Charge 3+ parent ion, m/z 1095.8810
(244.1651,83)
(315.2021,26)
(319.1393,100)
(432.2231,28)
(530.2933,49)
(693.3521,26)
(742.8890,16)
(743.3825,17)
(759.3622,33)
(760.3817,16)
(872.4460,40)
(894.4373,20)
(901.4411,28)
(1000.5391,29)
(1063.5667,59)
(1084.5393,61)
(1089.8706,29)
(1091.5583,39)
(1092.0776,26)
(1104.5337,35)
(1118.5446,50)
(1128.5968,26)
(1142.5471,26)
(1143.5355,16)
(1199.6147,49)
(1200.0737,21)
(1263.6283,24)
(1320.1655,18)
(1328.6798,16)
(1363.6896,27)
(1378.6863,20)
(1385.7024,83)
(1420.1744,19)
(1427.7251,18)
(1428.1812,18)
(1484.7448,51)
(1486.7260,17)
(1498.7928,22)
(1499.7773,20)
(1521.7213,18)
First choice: NGFIQSLKDDPSQSANVVGEAQKLNDSQAPK (75%)
Annotated peaks: 244.17 (y2) | 315.20 (y3) | 319.14 (b3) | 432.22 (b4) | 530.29 (y5) | 693.35 (y13 2+) | 742.89 (y14 2+) | 759.36 (y7) | 872.45 (y8) | 901.44 (b17 2+) | 1000.54 (y9) | 1084.54 (y21 2+) | 1089.87 (precursor-H2O 3+) | 1118.54 (b10) | 1128.60 (y10) | 1263.63 (y24 2+) | 1320.17 (y25 2+) | 1328.68 (y12) | 1363.69 (y26 2+) | 1378.69 (b26 2+) | 1385.70 (y13) | 1427.73 (y27 2+) | 1521.72 (b29 2+)

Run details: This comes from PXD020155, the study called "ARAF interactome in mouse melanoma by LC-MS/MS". Material from Mus musculus was analysed. The sample: strain: NRAS-mutated mouse melanoma cells; material: cultured melanoma cells; medium: HAM F-12 with 10% fetal bovine serum; extract: anti-ARAF immunoprecipitation, on-bead tryptic digest. Enzymatic digestion was performed using trypsin. These are HCD spectra acquired on Q Exactive HF-X.